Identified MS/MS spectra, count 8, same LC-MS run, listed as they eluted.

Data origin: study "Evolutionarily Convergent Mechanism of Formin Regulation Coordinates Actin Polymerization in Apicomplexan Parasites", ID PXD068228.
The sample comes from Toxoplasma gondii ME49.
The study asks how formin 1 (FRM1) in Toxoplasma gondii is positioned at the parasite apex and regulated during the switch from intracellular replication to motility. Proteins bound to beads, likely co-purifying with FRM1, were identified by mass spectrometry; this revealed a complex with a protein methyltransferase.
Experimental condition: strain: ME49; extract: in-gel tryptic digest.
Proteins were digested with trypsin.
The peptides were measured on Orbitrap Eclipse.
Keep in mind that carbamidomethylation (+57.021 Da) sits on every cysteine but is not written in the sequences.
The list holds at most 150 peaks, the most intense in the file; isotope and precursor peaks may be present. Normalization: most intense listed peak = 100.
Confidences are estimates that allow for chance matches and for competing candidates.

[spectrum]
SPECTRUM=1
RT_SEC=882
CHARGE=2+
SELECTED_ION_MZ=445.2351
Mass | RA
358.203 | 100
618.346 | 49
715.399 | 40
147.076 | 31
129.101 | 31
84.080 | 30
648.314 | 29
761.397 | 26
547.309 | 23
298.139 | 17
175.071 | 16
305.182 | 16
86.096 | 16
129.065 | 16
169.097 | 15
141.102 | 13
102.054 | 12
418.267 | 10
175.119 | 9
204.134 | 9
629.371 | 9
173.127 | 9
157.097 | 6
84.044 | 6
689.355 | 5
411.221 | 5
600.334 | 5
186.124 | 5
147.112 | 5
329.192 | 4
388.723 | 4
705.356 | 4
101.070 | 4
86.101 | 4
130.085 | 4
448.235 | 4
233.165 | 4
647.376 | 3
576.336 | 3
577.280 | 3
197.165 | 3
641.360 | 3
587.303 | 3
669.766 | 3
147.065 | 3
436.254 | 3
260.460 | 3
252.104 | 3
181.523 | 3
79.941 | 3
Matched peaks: 147.112 y1 | 204.134 y2 | 305.182 y3 | 418.267 y4 | 547.309 y5 | 618.346 y6 | 715.399 y7 | 358.203 y7^2 | 175.071 b2 | 129.101 y1-H2O | 130.085 y1-NH3 | 186.124 y2-H2O | 600.334 y6-H2O | 147.076 a2 | 141.102 internal PA-CO | 169.097 internal PA | 298.139 internal PAE | 411.221 internal PAEI | 84.044 imm. E-H2O | 84.080 imm. K-NH3 | 86.096 imm. L/I | 102.054 imm. E
Interpretation: SSPAEITGK
Conf.: 99%
Competing matches: none found
Modified residues: none
Error: +0.4 ppm
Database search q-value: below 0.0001
Residues the ladder does not order: none

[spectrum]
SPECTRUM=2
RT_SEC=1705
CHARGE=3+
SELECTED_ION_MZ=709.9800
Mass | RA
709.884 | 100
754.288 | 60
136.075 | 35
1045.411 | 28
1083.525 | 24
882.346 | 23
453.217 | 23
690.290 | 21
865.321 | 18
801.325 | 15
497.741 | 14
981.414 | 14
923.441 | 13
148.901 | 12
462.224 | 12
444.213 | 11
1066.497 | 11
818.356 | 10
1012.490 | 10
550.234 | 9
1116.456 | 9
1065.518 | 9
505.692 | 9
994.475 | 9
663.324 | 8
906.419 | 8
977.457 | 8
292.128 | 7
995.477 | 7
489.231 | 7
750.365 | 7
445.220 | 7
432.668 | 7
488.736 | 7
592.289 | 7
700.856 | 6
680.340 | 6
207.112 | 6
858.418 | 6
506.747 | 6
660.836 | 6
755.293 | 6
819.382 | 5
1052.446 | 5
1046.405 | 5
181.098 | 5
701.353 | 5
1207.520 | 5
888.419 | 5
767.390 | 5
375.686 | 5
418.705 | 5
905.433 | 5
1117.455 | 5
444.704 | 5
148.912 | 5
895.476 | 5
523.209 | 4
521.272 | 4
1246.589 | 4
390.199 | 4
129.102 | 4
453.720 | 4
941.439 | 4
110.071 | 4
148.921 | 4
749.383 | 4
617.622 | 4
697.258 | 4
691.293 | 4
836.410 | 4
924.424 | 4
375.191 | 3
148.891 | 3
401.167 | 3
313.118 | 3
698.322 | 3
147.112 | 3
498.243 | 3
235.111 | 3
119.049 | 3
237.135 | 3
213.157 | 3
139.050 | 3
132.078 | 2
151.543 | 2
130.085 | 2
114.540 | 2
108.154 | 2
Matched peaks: 147.112 y1 | 390.199 y3 | 550.234 y4 | 697.258 y5 | 754.288 y6 | 882.346 y7 | 1045.411 y8 | 523.209 y8^2 | 1116.456 y9 | 767.390 b7 | 941.439 b9 | 1012.490 b10 | 506.747 b10^2 | 1083.525 b11 | 1246.589 b12 | 129.102 y1-H2O | 130.085 y1-NH3 | 690.290 y6-CH4SO | 865.321 y7-NH3 | 432.668 y7-H2O^2 | 981.414 y8-CH4SO | 1052.446 y9-CH4SO | 592.289 b5-NH3 | 663.324 b6-NH3 | 749.383 b7-H2O | 750.365 b7-NH3 | 375.191 b7-H2O^2 | 375.686 b7-NH3^2 | 836.410 b8-H2O | 418.705 b8-H2O^2 | 923.441 b9-H2O | 924.424 b9-NH3 | 462.224 b9-H2O^2 | 994.475 b10-H2O | 497.741 b10-H2O^2 | 1065.518 b11-H2O | 1066.497 b11-NH3 | 237.135 internal HV | 292.128 internal YQ | 110.071 imm. H | 136.075 imm. Y | 498.243 b10-H2O^2 iso1 | 691.293 y6-CH4SO iso1 | 755.293 y6 iso1 | 995.477 b10-H2O iso1 | 1046.405 y8 iso1 | 1117.455 y9 iso1
Interpretation: QPHVFASSSAAYQGM(ox)CNEK
Conf.: 99%
Competing matches: none found
Modified residues: oxidation on M15
Error: +1.5 ppm
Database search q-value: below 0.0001
Residues the ladder does not order: Q1-S7, N17-E18

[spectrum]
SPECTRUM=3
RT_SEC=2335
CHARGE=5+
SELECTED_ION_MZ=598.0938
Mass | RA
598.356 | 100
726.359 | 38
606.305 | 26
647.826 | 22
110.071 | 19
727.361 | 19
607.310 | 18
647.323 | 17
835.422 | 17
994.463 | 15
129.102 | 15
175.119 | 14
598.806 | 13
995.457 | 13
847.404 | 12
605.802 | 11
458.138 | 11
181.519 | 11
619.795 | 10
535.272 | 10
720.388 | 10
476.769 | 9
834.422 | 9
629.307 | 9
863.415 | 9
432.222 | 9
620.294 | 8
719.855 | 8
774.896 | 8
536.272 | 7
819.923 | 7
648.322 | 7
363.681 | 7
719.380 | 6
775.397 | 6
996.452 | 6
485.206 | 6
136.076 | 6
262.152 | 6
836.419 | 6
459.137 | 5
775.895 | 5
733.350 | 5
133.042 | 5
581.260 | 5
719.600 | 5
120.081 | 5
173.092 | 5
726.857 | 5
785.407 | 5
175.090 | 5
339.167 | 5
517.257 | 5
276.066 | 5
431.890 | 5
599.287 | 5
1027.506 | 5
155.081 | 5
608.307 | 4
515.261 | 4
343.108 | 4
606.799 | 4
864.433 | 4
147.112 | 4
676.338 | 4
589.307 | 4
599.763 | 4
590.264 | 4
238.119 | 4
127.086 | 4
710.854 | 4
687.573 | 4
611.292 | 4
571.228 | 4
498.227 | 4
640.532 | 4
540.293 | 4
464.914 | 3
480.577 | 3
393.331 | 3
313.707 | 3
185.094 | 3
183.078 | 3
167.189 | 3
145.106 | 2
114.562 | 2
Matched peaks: 175.119 y1 | 515.261 y5 | 629.307 y7 | 726.359 y8 | 363.681 y8^2 | 863.415 y9 | 647.323 y13^2 | 431.890 y13^3 | 774.896 y16^2 | 619.795 b11^2 | 676.338 b12^2 | 719.855 b13^2 | 498.227 y5-NH3 | 611.292 y7-H2O | 710.854 b13-H2O^2 | 110.071 imm. H | 136.076 imm. Y | 620.294 b11^2 iso1 | 647.826 y13^2 iso1 | 648.322 y13^2 iso2 | 727.361 y8 iso1 | 775.397 y16^2 iso1 | 775.895 y16^2 iso2
Interpretation: LKDGREEDASHLSPSAPGLYHPGGPGADR
Conf.: 90%
Competing matches: none found
Modified residues: none
Error: -0.1 ppm
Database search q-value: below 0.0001
Residues the ladder does not order: L1-H11, P14-A16, P17-Y20, P25-D28

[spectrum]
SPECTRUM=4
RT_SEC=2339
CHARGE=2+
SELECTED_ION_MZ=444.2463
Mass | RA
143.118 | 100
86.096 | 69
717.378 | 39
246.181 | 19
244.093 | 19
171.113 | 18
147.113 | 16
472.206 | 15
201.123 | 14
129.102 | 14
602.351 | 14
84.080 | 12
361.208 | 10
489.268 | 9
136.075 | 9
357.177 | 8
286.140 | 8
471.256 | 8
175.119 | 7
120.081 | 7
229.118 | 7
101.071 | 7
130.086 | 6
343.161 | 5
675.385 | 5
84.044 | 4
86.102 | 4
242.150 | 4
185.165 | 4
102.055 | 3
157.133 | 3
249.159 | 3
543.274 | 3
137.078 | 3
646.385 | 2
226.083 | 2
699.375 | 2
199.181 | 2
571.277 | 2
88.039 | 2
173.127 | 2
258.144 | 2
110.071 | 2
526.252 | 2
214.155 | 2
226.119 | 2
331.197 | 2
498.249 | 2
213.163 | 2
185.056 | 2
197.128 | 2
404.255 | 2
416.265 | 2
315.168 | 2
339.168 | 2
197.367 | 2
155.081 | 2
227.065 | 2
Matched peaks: 147.113 y1 | 246.181 y2 | 361.208 y3 | 489.268 y4 | 602.351 y5 | 717.378 y6 | 171.113 b2 | 286.140 b3 | 129.102 y1-H2O | 130.086 y1-NH3 | 471.256 y4-H2O | 143.118 a2 | 258.144 a3 | 201.123 internal LD-CO | 214.155 internal IQ-CO | 229.118 internal LD | 242.150 internal IQ | 244.093 internal QD | 343.161 internal QDV | 357.177 internal DIQ | 472.206 internal DIQD | 84.044 imm. Q-NH3 | 84.080 imm. K-NH3 | 86.096 imm. L/I | 88.039 imm. D | 101.071 imm. Q
Interpretation: GLDIQDVK
Conf.: 99%
Competing matches: none found
Modified residues: none
Error: +2.3 ppm
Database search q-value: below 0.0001
Residues the ladder does not order: G1-L2

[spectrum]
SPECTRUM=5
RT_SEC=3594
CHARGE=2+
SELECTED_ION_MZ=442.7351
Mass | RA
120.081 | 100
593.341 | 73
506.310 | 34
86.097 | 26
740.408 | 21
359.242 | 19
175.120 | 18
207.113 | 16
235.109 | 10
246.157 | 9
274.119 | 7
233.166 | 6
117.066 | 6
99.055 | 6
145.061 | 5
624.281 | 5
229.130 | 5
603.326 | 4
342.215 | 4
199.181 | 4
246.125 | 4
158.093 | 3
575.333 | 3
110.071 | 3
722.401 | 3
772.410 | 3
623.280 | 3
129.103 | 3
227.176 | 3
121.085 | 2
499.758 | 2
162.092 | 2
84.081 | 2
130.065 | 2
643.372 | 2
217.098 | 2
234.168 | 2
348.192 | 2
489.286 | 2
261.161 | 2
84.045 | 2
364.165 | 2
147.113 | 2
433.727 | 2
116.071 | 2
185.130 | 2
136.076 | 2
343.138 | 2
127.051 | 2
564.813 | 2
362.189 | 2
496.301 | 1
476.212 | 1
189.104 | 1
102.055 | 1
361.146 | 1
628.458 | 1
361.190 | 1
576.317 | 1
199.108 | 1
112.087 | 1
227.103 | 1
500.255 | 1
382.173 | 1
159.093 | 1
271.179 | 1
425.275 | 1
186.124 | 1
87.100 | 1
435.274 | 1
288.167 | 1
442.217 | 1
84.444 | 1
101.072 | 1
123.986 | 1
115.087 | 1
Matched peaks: 175.120 y1 | 246.157 y2 | 359.242 y3 | 506.310 y4 | 593.341 y5 | 740.408 y6 | 145.061 b2 | 158.093 y1-NH3 | 229.130 y2-NH3 | 342.215 y3-NH3 | 489.286 y4-NH3 | 575.333 y5-H2O | 576.317 y5-NH3 | 288.167 y5-H2O^2 | 722.401 y6-H2O | 127.051 b2-H2O | 274.119 b3-H2O | 117.066 a2 | 433.727 precursor-H2O^2 | 185.130 internal LA | 207.113 internal SF-CO | 217.098 internal SF-H2O | 233.166 internal FL-CO | 235.109 internal SF | 261.161 internal FL | 348.192 internal SFL | 86.097 imm. L/I | 112.087 imm. R-NH3 | 120.081 imm. F | 87.100 imm. L/I iso1 | 121.085 imm. F iso1 | 234.168 internal FL-CO iso1
Interpretation: GSFSFLAR
Conf.: 99%
Competing matches: none found
Modified residues: none
Error: +0.5 ppm
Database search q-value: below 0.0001
Residues the ladder does not order: G1-S2

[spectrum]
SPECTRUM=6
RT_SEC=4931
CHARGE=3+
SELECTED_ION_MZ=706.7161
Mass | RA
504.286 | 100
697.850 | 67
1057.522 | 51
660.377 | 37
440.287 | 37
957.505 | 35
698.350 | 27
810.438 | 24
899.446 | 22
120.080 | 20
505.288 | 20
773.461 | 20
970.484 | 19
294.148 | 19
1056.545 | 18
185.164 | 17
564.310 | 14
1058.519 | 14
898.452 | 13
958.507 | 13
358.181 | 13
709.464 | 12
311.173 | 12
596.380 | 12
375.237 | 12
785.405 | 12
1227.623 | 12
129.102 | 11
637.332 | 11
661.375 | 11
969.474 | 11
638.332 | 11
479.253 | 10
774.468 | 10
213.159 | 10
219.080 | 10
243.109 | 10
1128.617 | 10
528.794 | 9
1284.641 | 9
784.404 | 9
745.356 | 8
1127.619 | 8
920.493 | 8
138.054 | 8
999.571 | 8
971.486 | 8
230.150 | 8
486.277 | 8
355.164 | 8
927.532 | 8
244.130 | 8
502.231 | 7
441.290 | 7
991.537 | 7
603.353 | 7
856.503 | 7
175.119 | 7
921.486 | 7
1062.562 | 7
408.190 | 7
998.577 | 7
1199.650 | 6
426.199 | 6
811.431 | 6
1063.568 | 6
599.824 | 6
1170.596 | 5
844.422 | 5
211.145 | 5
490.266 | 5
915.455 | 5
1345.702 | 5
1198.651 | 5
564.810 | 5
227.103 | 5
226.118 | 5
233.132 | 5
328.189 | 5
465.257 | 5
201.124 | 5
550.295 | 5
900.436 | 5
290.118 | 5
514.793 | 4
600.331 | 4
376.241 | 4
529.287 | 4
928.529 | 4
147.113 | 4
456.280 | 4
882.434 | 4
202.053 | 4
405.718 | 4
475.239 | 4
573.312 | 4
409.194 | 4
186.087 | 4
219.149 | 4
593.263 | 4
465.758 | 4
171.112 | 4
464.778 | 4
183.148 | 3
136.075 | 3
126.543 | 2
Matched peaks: 147.113 y1 | 294.148 y2 | 504.286 y4 | 603.353 y5 | 660.377 y6 | 773.461 y7 | 920.493 y8 | 991.537 y9 | 1062.562 y10 | 213.159 b2 | 328.189 b3 | 456.280 b4 | 810.438 b7 | 405.718 b7^2 | 957.505 b8 | 479.253 b8^2 | 528.794 b9^2 | 1127.619 b10 | 564.310 b10^2 | 1198.651 b11 | 599.824 b11^2 | 1345.702 b12 | 129.102 y1-H2O | 230.150 y2-CH4SO | 440.287 y4-CH4SO | 486.277 y4-H2O | 244.130 y4-NH3^2 | 596.380 y6-CH4SO | 709.464 y7-CH4SO | 856.503 y8-CH4SO | 927.532 y9-CH4SO | 998.577 y10-CH4SO | 185.164 a2 | 290.118 internal AAM(ox) | 355.164 internal PEQ | 358.181 internal PLM(ox) | 502.231 internal PEQF | 120.080 imm. F | 441.290 y4-CH4SO iso1 | 505.288 y4 iso1 | 564.810 b10^2 iso1 | 661.375 y6 iso1 | 774.468 y7 iso1 | 928.529 y9-CH4SO iso1 | 958.507 b8 iso1 | 1063.568 y10 iso1 | 1128.617 b10 iso1 | 1199.650 b11 iso1
Interpretation: LVDKPEQFVAAM(ox)LGVPLM(ox)K
Conf.: 99%
Competing matches: none found
Modified residues: oxidation on M12 and oxidation on M18
Error: -0.0 ppm
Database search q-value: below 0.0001
Residues the ladder does not order: L1-V2, P5-Q7, P16-L17
Probable second peptide in the scan: QGGLSANFFDSIR (2+, m/z 706.35): 175.119 y1 | 186.087 b2 | 243.109 b3 | 375.237 y3 | 490.266 y4 | 637.332 y5 | 784.404 y6 | 969.474 y8

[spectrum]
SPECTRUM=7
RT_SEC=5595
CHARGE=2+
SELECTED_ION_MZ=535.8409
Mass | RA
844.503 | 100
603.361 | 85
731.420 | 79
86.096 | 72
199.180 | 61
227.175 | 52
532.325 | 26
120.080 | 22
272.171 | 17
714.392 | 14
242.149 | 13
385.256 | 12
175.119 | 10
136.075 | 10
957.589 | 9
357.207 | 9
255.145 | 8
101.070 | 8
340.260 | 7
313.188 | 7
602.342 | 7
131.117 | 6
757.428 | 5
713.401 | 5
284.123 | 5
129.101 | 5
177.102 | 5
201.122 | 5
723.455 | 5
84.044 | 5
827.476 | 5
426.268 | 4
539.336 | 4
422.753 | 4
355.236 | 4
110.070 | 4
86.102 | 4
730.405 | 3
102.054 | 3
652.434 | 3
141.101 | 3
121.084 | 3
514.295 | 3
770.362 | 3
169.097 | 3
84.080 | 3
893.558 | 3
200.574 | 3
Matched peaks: 175.119 y1 | 272.171 y2 | 385.256 y3 | 532.325 y4 | 603.361 y5 | 731.420 y6 | 844.503 y7 | 422.753 y7^2 | 957.589 y8 | 227.175 b2 | 340.260 b3 | 255.145 y2-NH3 | 714.392 y6-NH3 | 827.476 y7-NH3 | 199.180 a2 | 242.149 internal LQ | 313.188 internal LQA | 355.236 internal LLQ | 426.268 internal LLQA | 84.044 imm. Q-NH3 | 86.096 imm. L/I | 101.070 imm. Q | 120.080 imm. F | 121.084 imm. F iso1
Interpretation: LLLQAFLPR
Conf.: 99%
Competing matches: none found
Modified residues: none
Error: +2.3 ppm
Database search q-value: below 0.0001
Residues the ladder does not order: none

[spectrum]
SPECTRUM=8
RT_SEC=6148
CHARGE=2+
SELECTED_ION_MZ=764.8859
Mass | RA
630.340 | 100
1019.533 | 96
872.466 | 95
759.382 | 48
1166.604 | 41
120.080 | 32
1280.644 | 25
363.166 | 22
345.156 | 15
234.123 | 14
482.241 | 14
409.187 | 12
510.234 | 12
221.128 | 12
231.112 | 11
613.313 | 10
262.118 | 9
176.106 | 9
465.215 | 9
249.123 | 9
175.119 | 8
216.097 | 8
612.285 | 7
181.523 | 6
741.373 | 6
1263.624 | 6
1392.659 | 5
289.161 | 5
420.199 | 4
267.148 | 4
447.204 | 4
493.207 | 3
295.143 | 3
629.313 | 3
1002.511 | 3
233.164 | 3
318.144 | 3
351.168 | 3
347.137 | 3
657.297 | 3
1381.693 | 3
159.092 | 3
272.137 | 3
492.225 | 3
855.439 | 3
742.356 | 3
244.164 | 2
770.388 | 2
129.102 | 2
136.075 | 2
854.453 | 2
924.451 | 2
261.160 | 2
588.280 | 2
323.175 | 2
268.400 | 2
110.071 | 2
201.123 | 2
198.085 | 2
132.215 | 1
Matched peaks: 175.119 y1 | 289.161 y2 | 420.199 y3 | 630.340 y5 | 759.382 y6 | 872.466 y7 | 1019.533 y8 | 1166.604 y9 | 1280.644 y10 | 1381.693 y11 | 249.123 b2 | 363.166 b3 | 510.234 b4 | 657.297 b5 | 770.388 b6 | 272.137 y2-NH3 | 613.313 y5-NH3 | 741.373 y6-H2O | 742.356 y6-NH3 | 854.453 y7-H2O | 855.439 y7-NH3 | 1002.511 y8-NH3 | 1263.624 y10-NH3 | 231.112 b2-H2O | 345.156 b3-H2O | 492.225 b4-H2O | 493.207 b4-NH3 | 221.128 a2 | 482.241 a4 | 198.085 internal TN-H2O | 216.097 internal TN | 233.164 internal FL-CO | 234.123 internal NF-CO | 261.160 internal FL | 262.118 internal NF | 267.148 internal FF-CO | 295.143 internal FF | 409.187 internal NFF | 120.080 imm. F
Interpretation: FTNFFLEPLMNR
Conf.: 99%
Competing matches: none found
Modified residues: none
Error: +1.8 ppm
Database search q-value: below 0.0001
Residues the ladder does not order: P8-L9